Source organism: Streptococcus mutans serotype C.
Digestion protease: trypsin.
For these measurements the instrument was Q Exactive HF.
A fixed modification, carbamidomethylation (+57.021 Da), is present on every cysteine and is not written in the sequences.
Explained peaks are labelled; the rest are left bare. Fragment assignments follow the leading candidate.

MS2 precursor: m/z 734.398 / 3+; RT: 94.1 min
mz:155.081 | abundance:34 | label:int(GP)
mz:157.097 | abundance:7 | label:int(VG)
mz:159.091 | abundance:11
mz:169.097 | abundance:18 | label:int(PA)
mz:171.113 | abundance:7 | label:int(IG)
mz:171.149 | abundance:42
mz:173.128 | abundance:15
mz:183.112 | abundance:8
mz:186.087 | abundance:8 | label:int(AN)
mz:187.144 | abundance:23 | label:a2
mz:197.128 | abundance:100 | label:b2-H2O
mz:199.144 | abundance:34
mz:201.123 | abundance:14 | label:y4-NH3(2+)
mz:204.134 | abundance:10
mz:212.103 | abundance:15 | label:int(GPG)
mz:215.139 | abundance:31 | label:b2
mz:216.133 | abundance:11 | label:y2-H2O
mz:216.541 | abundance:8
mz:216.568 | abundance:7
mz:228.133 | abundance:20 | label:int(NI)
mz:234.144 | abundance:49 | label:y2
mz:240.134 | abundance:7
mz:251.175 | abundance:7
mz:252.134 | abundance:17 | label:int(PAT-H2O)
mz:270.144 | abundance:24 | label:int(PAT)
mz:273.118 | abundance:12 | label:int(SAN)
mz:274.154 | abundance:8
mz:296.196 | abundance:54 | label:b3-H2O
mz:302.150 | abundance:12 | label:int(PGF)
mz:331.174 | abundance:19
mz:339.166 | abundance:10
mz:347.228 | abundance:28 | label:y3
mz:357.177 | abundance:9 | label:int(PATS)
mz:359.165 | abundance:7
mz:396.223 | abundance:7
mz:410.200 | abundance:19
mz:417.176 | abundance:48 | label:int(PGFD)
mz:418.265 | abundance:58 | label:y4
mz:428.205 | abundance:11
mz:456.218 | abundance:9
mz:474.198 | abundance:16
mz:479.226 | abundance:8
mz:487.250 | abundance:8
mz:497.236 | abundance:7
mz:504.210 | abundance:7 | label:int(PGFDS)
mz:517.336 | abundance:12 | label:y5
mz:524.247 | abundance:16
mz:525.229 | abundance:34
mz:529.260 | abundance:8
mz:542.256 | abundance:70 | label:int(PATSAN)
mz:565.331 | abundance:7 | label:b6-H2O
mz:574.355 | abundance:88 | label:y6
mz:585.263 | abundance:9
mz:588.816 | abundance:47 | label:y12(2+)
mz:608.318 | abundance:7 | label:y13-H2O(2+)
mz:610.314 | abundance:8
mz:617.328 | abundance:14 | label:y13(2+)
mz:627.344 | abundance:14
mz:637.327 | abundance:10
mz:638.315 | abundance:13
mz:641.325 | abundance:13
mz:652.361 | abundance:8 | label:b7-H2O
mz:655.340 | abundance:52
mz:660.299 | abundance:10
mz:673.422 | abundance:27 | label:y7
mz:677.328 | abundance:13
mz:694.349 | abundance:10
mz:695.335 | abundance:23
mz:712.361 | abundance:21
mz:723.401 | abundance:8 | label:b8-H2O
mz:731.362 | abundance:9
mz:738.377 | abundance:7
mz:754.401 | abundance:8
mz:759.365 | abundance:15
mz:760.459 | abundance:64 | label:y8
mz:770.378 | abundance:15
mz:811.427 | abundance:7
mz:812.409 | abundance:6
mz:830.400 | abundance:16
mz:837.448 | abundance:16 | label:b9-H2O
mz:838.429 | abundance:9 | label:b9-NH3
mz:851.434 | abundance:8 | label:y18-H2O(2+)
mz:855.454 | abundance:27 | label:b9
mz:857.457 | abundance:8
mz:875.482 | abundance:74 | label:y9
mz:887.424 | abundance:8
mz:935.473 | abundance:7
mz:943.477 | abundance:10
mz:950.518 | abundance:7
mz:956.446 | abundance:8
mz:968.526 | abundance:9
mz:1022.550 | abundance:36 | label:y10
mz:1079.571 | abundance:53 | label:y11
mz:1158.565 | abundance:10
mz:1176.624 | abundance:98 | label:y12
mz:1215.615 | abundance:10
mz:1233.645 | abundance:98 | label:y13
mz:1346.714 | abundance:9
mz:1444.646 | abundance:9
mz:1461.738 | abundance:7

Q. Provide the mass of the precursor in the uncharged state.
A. Take the m/z, subtract 1.00728, multiply what remains by 3, and you get 2200.172 Da.

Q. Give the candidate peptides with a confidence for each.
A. ITVPATSANIGPGFDSVGVALSK (prob. 0.99)

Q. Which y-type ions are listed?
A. y2, y3, y4, y5, y6, y7, y8, y9, y10, y11, y12 and y13.